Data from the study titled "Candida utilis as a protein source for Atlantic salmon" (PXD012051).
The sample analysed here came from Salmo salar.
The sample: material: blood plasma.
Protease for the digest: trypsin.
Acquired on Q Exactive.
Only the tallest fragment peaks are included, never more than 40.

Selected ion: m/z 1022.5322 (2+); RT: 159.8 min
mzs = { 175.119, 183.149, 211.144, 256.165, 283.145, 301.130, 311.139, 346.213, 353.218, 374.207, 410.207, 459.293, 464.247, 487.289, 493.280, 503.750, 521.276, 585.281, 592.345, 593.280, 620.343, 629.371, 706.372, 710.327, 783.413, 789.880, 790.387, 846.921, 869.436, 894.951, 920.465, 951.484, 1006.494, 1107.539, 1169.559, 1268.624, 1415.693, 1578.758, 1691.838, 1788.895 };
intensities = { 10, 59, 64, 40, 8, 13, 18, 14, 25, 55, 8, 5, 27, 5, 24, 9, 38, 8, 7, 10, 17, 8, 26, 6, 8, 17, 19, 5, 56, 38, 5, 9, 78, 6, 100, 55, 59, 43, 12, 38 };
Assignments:
mz,ion
175.119,y1 +R
464.247,y4 +TTS
706.372,y6 +LE
869.436,y7 +Y
1006.494,y8 +H
503.750,y8 2+
1169.559,y9 +Y
585.281,y9 2+
1268.624,y10 +V
1415.693,y11 +F
1578.758,y12 +Y
789.880,y12 2+
1691.838,y13 +I
1788.895,y14 +P
894.951,y14 2+
951.484,y15 2+ +L
256.165,b2 +[+43.0058]-VL
353.218,b3 +P
629.371,b5 +IY
183.149,int LP-CO
211.144,int LP
283.145,int YF-CO
301.130,int YH
311.139,int YF
374.207,int PIY
410.207,int YFV
487.289,int LPIY
521.276,int PIYF
620.343,int PIYFV
790.387,y12 2+ isotope
Peptide call: [+43.0058]-VLPIYFVYHYLETTSR
Estimated confidence: 0.85
PTMs: carbamylation on the N-terminus
Mass error: +1.6 ppm
Backbone bonds with an ion: 12 of 15
Source protein: Complement C5 isoform X1 (c5, A0A1S3PRG9)
Organism: Salmo salar